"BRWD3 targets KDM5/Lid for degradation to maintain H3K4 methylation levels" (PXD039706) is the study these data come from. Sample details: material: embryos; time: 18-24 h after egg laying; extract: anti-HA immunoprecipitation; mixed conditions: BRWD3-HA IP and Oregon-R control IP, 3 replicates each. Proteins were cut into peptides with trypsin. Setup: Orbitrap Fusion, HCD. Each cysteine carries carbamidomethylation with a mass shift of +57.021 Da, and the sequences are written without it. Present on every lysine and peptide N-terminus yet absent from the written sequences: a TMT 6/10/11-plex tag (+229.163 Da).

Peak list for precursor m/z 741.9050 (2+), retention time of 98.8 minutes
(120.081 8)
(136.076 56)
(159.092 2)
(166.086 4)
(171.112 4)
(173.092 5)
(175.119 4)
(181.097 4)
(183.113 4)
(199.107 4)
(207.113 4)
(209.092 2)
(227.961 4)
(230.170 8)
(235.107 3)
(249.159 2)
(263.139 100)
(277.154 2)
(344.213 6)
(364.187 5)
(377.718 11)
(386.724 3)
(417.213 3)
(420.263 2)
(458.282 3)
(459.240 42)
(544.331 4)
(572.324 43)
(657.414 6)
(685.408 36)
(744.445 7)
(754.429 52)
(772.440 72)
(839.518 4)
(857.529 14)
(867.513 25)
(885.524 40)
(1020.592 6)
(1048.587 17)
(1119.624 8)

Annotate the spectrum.
y_1 = 166.09; y_2 = 263.14; y_3 = 364.19; b_1 = 344.21; b_2 = 459.24; b_3 = 572.32; b_4 = 685.41; b_5 = 772.44; b_6 = 885.52; b_7 = 1048.59; b_8 = 1119.62; y_4-H2O = 417.21; b_5-H2O = 754.43; b_6-H2O = 867.51; a_3 = 544.33; a_4 = 657.41; a_5 = 744.45; a_6 = 857.53; a_7 = 1020.59; internal TP-CO = 171.11; internal AT = 173.09; internal TP-H2O = 181.10; internal TP = 199.11; internal YA-CO = 207.11; internal YA = 235.11; internal LY-CO = 249.16; internal LY = 277.15; F immonium = 120.08; Y immonium = 136.08; intact tag = 230.17

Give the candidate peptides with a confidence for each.
1. NDLLSLYATPF | 0.99

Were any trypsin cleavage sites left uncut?
None were missed.

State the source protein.
Rac GTPase-activating protein 1 (tum, Q9N9Z9), residues 594 to 604.

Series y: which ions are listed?
y1, y2 and y3.

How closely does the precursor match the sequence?
Theoretical m/z = 741.9057, thus error = -1.0 ppm.